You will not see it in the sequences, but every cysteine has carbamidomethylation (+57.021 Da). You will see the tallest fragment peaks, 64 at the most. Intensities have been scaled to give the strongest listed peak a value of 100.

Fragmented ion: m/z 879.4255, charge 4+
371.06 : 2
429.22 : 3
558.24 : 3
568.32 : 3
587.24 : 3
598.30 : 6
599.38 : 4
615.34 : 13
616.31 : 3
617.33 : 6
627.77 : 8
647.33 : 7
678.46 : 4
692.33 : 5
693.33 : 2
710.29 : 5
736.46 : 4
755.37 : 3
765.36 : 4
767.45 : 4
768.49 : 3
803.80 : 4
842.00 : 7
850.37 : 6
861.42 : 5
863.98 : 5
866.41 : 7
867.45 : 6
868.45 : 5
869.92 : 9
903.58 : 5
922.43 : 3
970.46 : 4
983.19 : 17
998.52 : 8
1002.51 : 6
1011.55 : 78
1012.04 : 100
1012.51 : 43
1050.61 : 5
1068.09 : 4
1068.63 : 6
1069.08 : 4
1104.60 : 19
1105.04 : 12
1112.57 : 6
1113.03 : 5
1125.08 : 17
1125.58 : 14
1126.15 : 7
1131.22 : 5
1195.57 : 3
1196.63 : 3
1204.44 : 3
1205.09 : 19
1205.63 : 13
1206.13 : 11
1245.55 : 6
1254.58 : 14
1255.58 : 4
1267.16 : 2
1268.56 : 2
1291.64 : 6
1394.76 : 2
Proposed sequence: VSPLGNPAMPMPVPMPTLAM[+15.9949]VLPGMEGMATAMMK (prob. 0.45) / VSPLGNPAMPMPVPM[+15.9949]PTLAMVLPGMEGMATAMMK (prob. 0.10)
Too few site-determining ions to place the modification firmly.
Precursor neutral mass: 3513.673 Da
Labelled peaks for the first candidate:
y12	1254.58
y12++	627.77
y19++	998.52
y21++	1112.57
b6	568.32
b8	736.46
b13	1291.64
b22++	1131.22
y7-H2O	765.36
b7-H2O	647.33
y12 isotope	1255.58

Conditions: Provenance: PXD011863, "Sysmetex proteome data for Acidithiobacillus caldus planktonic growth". The sample was sourced from Acidithiobacillus caldus. Sample details: material: planktonic cells. The digesting enzyme was trypsin. Note that the instrument was LTQ Orbitrap Elite. Low-resolution MS/MS; allow 0.5 m/z on fragment masses.